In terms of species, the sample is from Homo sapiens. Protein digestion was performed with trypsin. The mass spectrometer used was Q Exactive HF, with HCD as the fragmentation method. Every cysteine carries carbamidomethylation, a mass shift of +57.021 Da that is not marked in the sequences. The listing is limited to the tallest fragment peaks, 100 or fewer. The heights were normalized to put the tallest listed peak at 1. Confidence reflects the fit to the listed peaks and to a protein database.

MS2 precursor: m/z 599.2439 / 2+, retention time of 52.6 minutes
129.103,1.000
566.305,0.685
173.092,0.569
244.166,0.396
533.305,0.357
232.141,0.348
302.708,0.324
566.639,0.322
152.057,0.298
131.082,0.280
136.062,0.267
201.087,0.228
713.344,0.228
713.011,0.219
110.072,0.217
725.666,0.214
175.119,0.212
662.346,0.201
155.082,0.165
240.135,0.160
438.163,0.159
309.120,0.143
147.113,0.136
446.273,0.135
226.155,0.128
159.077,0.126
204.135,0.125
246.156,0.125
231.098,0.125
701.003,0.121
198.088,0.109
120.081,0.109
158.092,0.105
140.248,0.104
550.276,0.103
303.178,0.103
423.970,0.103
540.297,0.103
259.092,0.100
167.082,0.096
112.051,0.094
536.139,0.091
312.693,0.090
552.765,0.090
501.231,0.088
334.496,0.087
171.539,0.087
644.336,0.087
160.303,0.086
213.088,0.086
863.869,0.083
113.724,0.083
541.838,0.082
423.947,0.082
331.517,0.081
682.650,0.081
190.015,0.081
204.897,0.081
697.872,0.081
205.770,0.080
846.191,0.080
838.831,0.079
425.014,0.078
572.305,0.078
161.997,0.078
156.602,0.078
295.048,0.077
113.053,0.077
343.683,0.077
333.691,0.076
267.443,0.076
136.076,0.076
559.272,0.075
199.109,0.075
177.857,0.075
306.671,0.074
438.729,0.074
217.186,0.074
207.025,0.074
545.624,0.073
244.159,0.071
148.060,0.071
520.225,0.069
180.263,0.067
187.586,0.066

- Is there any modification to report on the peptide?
  Yes, it has cyclisation to pyroglutamate on the N-terminus and phosphorylation on T3.

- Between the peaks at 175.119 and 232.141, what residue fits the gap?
  A gap of 57.022 fits glycine (G), residue mass 57.021.

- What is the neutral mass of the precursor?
  (m/z − 1.00728) × 2 = 1196.473 Da.

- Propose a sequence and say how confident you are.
    [Gln->pyro-Glu]-QNT[Phospho]EESTIGR	confident

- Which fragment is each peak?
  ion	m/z
y1-NH3	158.092
y1	175.119
a2	198.088
y2	232.141
b3-H3PO4	309.120
b4-H3PO4	438.163
y4	446.273
y5	533.305
b4	536.139
y6-H2O	644.336
y6	662.346

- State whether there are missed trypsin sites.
  No missed sites.